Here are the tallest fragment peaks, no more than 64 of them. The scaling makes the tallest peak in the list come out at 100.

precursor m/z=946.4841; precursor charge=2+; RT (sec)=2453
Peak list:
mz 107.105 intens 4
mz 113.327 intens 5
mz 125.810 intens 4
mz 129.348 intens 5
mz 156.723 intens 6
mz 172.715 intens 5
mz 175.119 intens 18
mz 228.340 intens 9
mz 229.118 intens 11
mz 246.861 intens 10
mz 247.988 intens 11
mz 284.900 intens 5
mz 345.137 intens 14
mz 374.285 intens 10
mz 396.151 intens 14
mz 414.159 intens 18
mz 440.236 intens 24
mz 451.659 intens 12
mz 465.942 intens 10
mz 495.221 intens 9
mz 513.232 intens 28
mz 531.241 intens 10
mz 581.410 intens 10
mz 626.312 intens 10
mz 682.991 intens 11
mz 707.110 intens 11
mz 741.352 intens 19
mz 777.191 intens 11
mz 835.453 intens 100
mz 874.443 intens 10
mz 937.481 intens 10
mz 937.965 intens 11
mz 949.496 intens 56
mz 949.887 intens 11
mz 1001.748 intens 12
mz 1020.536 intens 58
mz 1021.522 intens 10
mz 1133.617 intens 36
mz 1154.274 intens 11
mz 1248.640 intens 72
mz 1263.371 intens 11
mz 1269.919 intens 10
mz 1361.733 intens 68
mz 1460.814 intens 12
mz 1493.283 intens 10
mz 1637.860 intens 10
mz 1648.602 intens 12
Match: SAEGSVLDLANPQGLAGHR
Reliability: 0.99
Modified residues: none
Formula: C79H130N26O28
Intensity explained: 64%
Bond coverage: 9 of 18
Order taken from the database: S1-G4, S5-V6, P12-L15, A16-H18
Annotated peaks:
y1: 175.12
internal LD: 229.12
b4: 345.14
b5-H2O: 414.16
y4: 440.24
b6-H2O: 513.23
b6: 531.24
b7-H2O: 626.31
y8: 835.45
precursor-H2O++: 937.48
precursor-NH3++: 937.97
y9: 949.50
y10: 1020.54
y11: 1133.62
y12: 1248.64
y13: 1361.73

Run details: Conditions of this sample: run type: standard. Fragmentation was done with HCD. Material: synthetic peptides.